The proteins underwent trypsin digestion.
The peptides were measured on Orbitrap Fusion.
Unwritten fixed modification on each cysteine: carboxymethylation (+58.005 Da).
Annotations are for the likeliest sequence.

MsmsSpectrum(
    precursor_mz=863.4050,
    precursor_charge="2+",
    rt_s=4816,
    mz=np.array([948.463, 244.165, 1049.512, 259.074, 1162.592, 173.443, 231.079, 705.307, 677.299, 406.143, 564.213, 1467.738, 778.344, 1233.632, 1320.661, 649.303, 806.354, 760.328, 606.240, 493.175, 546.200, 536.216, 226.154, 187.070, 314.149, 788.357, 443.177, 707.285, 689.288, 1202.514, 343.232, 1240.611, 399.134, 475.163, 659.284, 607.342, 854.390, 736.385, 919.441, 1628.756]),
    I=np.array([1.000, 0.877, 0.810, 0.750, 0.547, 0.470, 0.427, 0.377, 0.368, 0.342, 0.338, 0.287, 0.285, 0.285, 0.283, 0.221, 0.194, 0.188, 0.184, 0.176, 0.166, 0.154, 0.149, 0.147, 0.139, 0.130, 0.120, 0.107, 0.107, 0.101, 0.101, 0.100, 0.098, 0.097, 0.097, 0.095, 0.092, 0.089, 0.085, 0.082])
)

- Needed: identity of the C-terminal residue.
  K, lysine.

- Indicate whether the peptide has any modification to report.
  Modifications to report: none.

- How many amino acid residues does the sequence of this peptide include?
  15 residues long.

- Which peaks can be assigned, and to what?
  226.154  y2-H2O
231.079  a2
244.165  y2
259.074  b2
343.232  y3
406.143  b3
443.177  internal-TPDE
475.163  b4-H2O
493.175  b4
536.216  a5
546.200  b5-H2O
564.213  b5
606.240  internal-PDETY
607.342  y5
649.303  a6
659.284  b6-H2O
677.299  b6
705.307  internal-PDETYV
736.385  y6
760.328  b7-H2O
778.344  b7
806.354  y14-NH3²⁺
854.390  p-H2O²⁺
948.463  y8
1049.512  y9
1162.592  y10
1202.514  b11-H2O
1233.632  y11
1320.661  y12
1467.738  y13
1628.756  y14

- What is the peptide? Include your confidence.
  PCFSALTPDETYVPK - confident

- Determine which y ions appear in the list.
  y2, y3, y5, y6, y8, y9, y10, y11, y12, y13 and y14.